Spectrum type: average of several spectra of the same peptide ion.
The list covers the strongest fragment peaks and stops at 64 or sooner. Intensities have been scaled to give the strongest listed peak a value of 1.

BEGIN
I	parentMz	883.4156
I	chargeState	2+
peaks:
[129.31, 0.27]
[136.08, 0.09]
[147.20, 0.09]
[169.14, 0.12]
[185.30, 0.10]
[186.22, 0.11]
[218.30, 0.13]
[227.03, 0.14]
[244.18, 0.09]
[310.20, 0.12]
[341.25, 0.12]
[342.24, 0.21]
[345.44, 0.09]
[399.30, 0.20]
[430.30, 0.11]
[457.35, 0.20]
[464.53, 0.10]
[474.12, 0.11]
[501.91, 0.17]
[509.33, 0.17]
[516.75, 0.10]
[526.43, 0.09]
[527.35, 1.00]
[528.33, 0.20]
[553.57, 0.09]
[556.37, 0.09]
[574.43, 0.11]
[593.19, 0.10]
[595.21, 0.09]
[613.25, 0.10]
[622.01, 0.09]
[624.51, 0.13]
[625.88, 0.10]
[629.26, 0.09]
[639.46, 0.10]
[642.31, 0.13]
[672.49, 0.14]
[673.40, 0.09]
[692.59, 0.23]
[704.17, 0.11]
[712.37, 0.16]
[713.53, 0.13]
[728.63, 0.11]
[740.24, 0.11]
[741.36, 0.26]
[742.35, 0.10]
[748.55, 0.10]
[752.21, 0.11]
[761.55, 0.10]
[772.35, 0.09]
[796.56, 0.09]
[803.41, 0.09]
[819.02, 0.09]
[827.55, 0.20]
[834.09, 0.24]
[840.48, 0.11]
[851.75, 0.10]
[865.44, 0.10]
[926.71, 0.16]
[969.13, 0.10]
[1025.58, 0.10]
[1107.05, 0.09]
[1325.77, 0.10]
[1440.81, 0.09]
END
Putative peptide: VPEDDGGAVVDGQPPDAK
Estimated probability: 0.99
Modifications: none; Calculated mass: 1764.8166 Da; Explained intensity: 40%; Bonds covered: 13 of 17; Order not fixed by the main ion series: P2-E3, G7-A8, G12-Q13, P15-D16
Annotation: 147.20 y1, 169.14 a2, 218.30 y2, 430.30 y4, 509.33 y5-H2O, 527.35 y5, 556.37 b5, 595.21 b6-H2O, 613.25 b6, 642.31 a7, 712.37 y7, 741.36 b8, 742.35 b8 13C, 827.55 y8, 834.09 y17^2+, 840.48 b9, 926.71 y9, 1025.58 y10, 1325.77 y14, 1440.81 y15

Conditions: Taxonomy: Zea mays. Acquired with HCD fragmentation. Expect fragment mass errors of up to 0.5 m/z.